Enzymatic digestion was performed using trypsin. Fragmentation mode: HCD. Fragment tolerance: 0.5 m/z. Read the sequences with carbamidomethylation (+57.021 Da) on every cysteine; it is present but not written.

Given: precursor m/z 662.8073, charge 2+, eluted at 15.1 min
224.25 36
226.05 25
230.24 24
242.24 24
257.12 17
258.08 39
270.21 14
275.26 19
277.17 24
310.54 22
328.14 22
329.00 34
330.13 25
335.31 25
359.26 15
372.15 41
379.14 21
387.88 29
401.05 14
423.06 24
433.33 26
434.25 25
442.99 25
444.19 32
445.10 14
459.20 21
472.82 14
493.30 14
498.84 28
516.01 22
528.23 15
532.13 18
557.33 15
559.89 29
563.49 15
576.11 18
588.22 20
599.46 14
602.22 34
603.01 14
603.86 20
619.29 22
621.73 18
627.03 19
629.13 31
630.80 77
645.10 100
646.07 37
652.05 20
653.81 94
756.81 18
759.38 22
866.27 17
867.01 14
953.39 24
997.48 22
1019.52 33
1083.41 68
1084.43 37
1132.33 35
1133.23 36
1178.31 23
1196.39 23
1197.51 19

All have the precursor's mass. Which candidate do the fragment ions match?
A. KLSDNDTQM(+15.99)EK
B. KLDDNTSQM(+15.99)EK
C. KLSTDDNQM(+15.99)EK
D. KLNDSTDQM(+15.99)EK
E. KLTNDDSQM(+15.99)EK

Answer: A
In terms of matched b and y ions, the counts are 10 for A, 6 for B, 8 for C, 7 for D and 7 for E.

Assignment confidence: very strong
Explained peaks: 224.25 -> b2-H2O, 242.24 -> b2, 329.00 -> b3, 423.06 -> y3, 444.19 -> b4, 498.84 -> y8++, 653.81 -> precursor-H2O++, 1083.41 -> y9, 1084.43 -> y9 M+1, 1178.31 -> b10, 1196.39 -> y10, 1197.51 -> y10 M+1